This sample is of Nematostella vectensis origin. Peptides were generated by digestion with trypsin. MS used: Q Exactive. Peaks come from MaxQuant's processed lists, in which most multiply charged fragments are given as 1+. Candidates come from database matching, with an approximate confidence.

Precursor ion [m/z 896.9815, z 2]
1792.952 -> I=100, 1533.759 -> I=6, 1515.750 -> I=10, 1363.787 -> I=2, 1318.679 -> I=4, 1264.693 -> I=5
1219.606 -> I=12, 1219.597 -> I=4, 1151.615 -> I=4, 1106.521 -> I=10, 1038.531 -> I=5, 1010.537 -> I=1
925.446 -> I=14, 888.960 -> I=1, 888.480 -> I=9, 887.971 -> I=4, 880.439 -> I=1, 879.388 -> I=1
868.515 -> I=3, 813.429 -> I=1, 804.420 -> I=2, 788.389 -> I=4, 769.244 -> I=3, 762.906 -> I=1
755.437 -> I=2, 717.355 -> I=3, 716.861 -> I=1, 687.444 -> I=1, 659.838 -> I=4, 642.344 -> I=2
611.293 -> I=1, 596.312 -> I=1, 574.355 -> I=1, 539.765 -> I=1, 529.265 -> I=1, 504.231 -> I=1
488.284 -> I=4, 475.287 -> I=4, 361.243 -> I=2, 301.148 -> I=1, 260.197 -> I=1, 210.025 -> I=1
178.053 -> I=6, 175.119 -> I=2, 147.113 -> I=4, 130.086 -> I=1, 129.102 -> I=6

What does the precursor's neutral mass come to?
Take the m/z, subtract 1.00728, multiply what remains by 2, and you get 1791.948 Da.

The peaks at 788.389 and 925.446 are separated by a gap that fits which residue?
The spacing of 137.057 matches histidine (H), whose residue mass is 137.059.

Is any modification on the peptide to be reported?
No modification to report.

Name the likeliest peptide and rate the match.
KGDEVLLIHANDIAER
ID confidence: confident, 99%

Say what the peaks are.
175.119 -> y1, 301.148 -> b3, 488.284 -> y4, 529.265 -> b5, 642.344 -> b6, 717.355 -> y6, 755.437 -> b7, 788.389 -> y7, 804.420 -> y14++, 868.515 -> b8, 887.971 -> precursor-H2O++, 888.480 -> precursor-NH3++, 925.446 -> y8, 1038.531 -> y9, 1151.615 -> y10, 1264.693 -> y11, 1363.787 -> y12, 1792.952 -> precursor